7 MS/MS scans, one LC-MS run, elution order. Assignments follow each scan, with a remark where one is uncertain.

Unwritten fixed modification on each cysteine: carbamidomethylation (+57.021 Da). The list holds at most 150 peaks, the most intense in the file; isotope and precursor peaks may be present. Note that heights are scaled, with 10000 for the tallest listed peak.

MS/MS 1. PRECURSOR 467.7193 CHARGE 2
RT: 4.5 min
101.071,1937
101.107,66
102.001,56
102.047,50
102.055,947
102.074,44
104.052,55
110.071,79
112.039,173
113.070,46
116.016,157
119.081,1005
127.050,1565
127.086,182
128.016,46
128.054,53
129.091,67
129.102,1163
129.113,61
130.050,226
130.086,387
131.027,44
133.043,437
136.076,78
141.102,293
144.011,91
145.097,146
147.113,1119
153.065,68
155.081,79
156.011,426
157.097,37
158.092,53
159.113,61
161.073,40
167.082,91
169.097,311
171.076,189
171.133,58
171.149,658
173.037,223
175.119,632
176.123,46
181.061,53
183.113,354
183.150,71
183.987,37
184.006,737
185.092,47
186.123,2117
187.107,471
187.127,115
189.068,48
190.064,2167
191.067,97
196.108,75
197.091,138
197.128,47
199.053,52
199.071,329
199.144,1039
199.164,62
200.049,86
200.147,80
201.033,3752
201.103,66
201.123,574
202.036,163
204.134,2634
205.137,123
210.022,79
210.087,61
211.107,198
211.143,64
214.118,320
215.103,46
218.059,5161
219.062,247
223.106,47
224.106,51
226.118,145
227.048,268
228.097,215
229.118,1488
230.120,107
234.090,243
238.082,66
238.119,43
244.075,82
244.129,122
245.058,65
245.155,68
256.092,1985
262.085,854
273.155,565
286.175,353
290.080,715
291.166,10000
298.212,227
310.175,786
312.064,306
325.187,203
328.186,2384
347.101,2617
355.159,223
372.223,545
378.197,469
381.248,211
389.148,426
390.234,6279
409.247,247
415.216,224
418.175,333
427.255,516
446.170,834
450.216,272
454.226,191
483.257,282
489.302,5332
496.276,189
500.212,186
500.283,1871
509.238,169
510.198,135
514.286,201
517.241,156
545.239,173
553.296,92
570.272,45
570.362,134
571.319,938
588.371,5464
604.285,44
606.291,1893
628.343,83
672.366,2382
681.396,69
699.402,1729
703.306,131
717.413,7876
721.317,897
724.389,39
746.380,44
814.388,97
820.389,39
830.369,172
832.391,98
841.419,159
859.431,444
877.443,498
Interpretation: NVDPMSSGK, probability 99%
Precursor mass error: +1.6 ppm
Fragment matches: 101.107 Imm-K; 104.052 Imm-M; 129.102 y1-H2O; 130.086 y1-NH3; 147.113 y1; 186.123 a2; 187.107 y2-NH3; 187.127 a2 isotope; 196.108 b2-H2O; 197.091 b2-NH3; 204.134 y2; 205.137 y2 isotope; 214.118 b2; 273.155 y3-H2O; 291.166 y3; 378.197 y4; 509.238 y5; 606.291 y6; 703.306 y7-H2O; 721.317 y7; 820.389 y8

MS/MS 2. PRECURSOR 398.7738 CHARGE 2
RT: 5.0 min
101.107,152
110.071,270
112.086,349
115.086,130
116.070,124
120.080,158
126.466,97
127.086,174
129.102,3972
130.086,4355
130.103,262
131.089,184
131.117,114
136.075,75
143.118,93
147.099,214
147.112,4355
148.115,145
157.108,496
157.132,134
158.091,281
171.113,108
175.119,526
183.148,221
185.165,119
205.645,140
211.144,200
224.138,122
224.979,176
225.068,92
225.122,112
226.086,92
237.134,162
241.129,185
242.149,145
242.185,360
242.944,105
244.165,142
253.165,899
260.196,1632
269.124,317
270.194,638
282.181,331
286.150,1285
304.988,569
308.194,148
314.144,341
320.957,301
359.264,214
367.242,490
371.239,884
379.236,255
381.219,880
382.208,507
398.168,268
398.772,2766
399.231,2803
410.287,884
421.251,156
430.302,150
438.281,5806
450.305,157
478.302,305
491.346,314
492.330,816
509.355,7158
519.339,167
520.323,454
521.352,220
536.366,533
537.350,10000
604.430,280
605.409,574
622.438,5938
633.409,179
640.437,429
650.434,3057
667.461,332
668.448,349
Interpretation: RPLAVLK, probability 80%; alternatively RPIAVIK, probability 20%
The sequence fits with Ile and with Leu.
Fragment matches for the leading candidate: 101.107 Imm-K; 112.086 Imm-R-NH3; 129.102 y1-H2O; 130.086 y1-NH3; 130.103 y1-H2O isotope; 131.089 y1-NH3 isotope; 143.118 int. AV-CO; 147.112 y1; 148.115 y1 isotope; 171.113 int. AV; 183.148 int. PL-CO; 211.144 int. PL; 237.134 b2-NH3; 242.185 y2-H2O; 260.196 y2; 282.181 int. PLA; 359.264 y3; 367.242 b3; 398.772 p++; 410.287 a4; 421.251 b4-NH3; 430.302 y4; 438.281 b4; 509.355 a5; 519.339 b5-H2O; 520.323 b5-NH3; 537.350 b5; 622.438 a6; 633.409 b6-NH3; 640.437 y6; 650.434 b6

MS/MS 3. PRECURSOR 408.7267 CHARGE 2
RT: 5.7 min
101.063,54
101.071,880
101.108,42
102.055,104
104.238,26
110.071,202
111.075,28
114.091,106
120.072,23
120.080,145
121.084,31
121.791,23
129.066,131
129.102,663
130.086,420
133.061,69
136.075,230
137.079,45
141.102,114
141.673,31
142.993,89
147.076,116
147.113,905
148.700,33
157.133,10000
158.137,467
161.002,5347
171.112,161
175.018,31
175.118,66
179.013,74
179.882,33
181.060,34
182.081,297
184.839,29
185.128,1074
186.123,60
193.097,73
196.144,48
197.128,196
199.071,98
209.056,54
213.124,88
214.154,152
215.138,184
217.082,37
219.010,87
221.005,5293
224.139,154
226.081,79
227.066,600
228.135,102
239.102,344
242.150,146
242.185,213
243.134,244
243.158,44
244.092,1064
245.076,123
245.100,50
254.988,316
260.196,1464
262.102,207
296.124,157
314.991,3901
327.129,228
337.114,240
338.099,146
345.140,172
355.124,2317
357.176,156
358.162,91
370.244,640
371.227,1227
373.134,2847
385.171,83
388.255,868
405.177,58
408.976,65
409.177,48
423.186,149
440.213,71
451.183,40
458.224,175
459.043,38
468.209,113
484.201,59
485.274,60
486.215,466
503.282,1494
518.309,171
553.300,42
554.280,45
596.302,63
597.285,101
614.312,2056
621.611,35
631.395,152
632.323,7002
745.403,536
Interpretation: AIEDQLK, probability 99%
Precursor mass error: -0.0 ppm
Fragment matches: 101.071 Imm-Q; 101.108 Imm-K; 102.055 Imm-E; 129.102 y1-H2O; 130.086 y1-NH3; 147.113 y1; 157.133 a2; 158.137 a2 isotope; 185.128 b2; 214.154 int. QL-CO; 215.138 int. IE-CO; 217.082 int. ED-CO; 227.066 int. ED-H2O; 242.150 int. QL; 242.185 y2-H2O; 243.134 int. IE; 244.092 int. DQ; 245.076 int. ED; 260.196 y2; 355.124 int. EDQ-H2O; 357.176 int. DQL; 358.162 int. IED; 370.244 y3-H2O; 371.227 y3-NH3; 373.134 int. EDQ; 388.255 y3; 485.274 y4-H2O; 486.215 int. IEDQ; 503.282 y4; 614.312 y5-H2O; 632.323 y5; 745.403 y6

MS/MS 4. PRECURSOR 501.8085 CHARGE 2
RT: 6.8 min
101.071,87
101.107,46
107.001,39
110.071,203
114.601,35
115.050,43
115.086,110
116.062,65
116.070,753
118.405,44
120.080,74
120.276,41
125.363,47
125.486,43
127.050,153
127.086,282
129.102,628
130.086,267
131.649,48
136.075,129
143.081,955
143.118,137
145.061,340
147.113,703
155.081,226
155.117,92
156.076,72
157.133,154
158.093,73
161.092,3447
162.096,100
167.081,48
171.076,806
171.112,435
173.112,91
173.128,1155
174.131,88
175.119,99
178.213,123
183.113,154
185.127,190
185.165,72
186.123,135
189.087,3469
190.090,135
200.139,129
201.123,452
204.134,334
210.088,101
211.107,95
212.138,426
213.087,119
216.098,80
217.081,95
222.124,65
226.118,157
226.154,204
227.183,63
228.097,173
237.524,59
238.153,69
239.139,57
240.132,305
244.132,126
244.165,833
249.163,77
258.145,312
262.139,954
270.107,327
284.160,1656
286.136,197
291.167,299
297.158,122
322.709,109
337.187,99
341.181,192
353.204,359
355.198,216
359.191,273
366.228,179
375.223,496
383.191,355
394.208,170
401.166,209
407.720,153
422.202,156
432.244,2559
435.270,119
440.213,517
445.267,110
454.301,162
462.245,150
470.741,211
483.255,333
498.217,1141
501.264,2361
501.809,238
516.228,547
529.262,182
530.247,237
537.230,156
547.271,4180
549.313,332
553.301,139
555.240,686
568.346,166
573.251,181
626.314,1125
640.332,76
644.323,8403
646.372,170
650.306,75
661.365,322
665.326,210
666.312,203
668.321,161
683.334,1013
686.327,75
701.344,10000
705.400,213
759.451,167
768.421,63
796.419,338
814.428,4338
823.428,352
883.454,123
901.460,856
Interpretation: LALHNPLPK, probability 90%
Precursor mass error: +0.2 ppm
Fragment matches: 101.107 Imm-K; 110.071 Imm-H; 129.102 y1-H2O; 130.086 y1-NH3; 147.113 y1; 157.133 a2; 185.127 b2; 226.154 y2-H2O; 244.165 y2; 353.204 y6++; 435.270 b4; 445.267 y8++; 454.301 y4; 501.809 p++; 549.313 b5; 568.346 y5; 646.372 b6; 705.400 y6; 759.451 b7

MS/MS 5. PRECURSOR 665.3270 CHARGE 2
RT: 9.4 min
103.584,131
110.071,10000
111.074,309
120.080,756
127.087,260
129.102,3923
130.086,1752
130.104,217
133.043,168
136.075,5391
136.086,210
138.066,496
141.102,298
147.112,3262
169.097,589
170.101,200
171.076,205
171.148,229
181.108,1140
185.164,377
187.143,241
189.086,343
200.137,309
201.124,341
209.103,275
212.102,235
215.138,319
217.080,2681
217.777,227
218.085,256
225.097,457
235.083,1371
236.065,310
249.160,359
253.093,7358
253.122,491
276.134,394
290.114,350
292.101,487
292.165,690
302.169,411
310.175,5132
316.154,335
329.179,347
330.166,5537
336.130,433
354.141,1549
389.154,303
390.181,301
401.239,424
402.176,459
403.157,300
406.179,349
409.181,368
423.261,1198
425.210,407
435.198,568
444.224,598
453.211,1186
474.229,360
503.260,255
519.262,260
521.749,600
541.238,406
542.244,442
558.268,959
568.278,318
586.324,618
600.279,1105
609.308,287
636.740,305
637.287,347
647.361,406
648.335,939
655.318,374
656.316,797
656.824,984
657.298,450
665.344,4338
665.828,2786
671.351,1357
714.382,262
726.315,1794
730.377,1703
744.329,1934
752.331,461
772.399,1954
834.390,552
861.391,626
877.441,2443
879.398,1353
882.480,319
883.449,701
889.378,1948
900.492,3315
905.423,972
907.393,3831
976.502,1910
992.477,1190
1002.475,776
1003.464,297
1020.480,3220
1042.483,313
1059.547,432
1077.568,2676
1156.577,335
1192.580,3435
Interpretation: not identified

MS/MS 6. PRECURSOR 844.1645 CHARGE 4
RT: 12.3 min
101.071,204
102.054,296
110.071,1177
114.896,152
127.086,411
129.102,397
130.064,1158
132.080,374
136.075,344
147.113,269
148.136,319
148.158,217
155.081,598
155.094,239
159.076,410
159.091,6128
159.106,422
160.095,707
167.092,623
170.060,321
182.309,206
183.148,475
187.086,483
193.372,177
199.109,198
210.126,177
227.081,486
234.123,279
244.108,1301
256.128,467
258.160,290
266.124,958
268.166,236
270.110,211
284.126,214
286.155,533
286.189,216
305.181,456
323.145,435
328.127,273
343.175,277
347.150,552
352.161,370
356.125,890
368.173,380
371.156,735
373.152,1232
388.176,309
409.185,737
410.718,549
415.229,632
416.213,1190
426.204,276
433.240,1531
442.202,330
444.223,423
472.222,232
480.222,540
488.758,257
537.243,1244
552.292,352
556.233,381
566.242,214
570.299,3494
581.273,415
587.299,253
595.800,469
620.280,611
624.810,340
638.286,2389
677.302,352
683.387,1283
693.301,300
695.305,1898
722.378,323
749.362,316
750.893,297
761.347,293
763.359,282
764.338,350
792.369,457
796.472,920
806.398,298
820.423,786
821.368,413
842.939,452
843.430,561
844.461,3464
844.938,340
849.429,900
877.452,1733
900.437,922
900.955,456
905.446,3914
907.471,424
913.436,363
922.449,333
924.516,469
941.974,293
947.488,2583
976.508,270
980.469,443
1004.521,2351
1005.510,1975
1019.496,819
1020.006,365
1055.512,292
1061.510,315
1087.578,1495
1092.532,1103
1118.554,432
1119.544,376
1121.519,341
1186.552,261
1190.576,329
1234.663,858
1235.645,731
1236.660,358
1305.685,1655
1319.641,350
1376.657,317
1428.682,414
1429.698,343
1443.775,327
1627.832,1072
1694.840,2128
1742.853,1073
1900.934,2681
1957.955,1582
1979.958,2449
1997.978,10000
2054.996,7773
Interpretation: no peptide assigned

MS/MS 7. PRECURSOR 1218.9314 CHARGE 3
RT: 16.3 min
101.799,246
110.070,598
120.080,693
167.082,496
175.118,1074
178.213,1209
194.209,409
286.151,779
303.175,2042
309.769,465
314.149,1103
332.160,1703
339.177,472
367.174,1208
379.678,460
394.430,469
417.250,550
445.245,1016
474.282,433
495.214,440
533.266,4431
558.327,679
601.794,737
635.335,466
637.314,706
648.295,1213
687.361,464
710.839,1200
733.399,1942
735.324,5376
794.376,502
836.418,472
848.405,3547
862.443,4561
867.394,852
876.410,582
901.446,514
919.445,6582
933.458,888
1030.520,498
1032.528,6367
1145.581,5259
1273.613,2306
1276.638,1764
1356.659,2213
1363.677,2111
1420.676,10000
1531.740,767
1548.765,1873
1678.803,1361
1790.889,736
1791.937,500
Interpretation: SAAHPGLVEPADGAM(+15.99)PSFLLEQGSMILALSDTEQR, probability 99%
Precursor mass error: +0.5 ppm
Fragment matches: 110.070 Imm-H; 120.080 Imm-F; 175.118 y1; 286.151 y2-NH3; 303.175 y2; 314.149 int. PSF-H2O; 332.160 int. PSF; 339.177 a4; 367.174 b4; 445.245 int. PSFL; 533.266 y4; 558.327 int. PSFLL; 601.794 b13++; 637.314 b14++; 648.295 y5; 710.839 b15++; 733.399 b8; 735.324 y6; 848.405 y7; 862.443 b9; 867.394 b18-H2O++; 876.410 b18++; 901.446 y8-H2O; 919.445 y8; 1030.520 b11; 1032.528 y9; 1145.581 b12; 1273.613 b14; 1276.638 y11; 1356.659 b15-CH4SO; 1363.677 y12; 1420.676 b15; 1531.740 y14-NH3; 1548.765 y14; 1790.889 y16

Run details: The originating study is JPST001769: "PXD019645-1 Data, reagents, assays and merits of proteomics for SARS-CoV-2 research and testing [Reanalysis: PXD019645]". Proteins were digested with trypsin. Acquired on Orbitrap Fusion Lumos.